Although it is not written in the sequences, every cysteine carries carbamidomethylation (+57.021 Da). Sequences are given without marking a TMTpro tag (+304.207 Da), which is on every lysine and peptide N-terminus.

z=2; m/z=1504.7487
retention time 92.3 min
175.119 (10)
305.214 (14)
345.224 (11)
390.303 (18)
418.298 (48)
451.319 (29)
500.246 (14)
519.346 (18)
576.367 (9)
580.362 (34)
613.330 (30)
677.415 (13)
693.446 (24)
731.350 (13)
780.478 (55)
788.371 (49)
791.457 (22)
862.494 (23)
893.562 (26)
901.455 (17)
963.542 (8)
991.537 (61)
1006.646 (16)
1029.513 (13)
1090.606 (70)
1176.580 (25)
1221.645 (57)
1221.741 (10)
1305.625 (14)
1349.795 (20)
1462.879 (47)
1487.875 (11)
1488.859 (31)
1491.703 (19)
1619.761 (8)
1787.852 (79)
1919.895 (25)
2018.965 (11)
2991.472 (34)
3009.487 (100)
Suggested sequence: ITGTNAEVMPAQWEFQIGPCEGIR
Confidence: 0.99
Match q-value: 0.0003 | Protein match: Glutamine synthetase (Glul, P09606) | Residues: 190-213 | Measured neutral mass: 3007.483 Da | Order not fixed by the main ion series: P10-A11, P19-E21, G22-I23
Fragment matches:
| m/z | ion |
|---|---|
| 175.119 | y1 |
| 345.224 | y3 |
| 731.350 | y6 |
| 788.371 | y7 |
| 901.455 | y8 |
| 1029.513 | y9 |
| 1176.580 | y10 |
| 1305.625 | y11 |
| 1491.703 | y12 |
| 1619.761 | y13 |
| 1787.852 | y15 |
| 418.298 | b1 |
| 519.346 | b2 |
| 576.367 | b3 |
| 677.415 | b4 |
| 791.457 | b5 |
| 862.494 | b6 |
| 991.537 | b7 |
| 1090.606 | b8 |
| 1221.645 | b9 |
| 390.303 | a1 |
| 963.542 | a7 |
| 305.214 | cleaved tag |

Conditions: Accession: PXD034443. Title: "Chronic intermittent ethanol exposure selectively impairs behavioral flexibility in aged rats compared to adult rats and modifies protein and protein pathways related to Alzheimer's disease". This one is from Rattus norvegicus. Conditions of this sample: material: hippocampus; time: aged (70 weeks old at start); tmt mix: ethanol gavage and water gavage rats; fraction: 2. Peptides were produced with trypsin as the protease. Analysis was carried out on Q Exactive HF.